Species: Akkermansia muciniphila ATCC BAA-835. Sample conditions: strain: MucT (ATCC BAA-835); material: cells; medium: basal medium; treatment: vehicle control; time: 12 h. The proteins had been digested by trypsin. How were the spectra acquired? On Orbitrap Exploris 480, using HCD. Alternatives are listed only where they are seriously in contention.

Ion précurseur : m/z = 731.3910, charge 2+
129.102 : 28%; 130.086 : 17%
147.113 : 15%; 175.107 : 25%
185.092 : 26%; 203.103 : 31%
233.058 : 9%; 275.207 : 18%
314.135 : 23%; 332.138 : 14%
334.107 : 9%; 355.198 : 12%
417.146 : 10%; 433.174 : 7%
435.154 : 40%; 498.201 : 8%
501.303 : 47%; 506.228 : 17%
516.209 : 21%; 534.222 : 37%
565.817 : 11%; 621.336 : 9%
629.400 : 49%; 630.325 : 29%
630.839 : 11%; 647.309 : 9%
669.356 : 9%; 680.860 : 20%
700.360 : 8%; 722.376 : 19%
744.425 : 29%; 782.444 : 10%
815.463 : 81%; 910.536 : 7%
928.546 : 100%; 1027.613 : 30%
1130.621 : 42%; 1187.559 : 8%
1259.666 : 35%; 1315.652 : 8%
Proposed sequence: TTECVIADKPEKK
ID confidence: fairly confident, 90%
Calculated mass: 1460.7545 Da; Precursor mass error: +8.9 ppm; Explained intensity: 90%; Backbone bonds with an ion: 11 of 12; Source protein: Chaperonin GroEL (groEL, B2UKV8); Protein positions: 515-527; Order taken from the database: P10-E11
Fragment annotation:
  129.10 y1-H2O
  130.09 y1-NH3
  147.11 y1
  175.11 a2
  185.09 b2-H2O
  203.10 b2
  233.06 internal-EC
  275.21 y2
  314.14 b3-H2O
  334.11 internal-TEC
  355.20 internal-KPE
  417.15 b4-H2O
  433.17 internal-TECV
  435.15 b4
  501.30 y4
  506.23 a5
  516.21 b5-H2O
  534.22 b5
  565.82 y10²⁺
  621.34 y11-H2O²⁺
  629.40 y5
  647.31 b6
  680.86 y12²⁺
  722.38 p-H2O²⁺
  744.43 y6
  815.46 y7
  910.54 y8-H2O
  928.55 y8
  1027.61 y9
  1130.62 y10
  1187.56 b11
  1259.67 y11
  1315.65 b12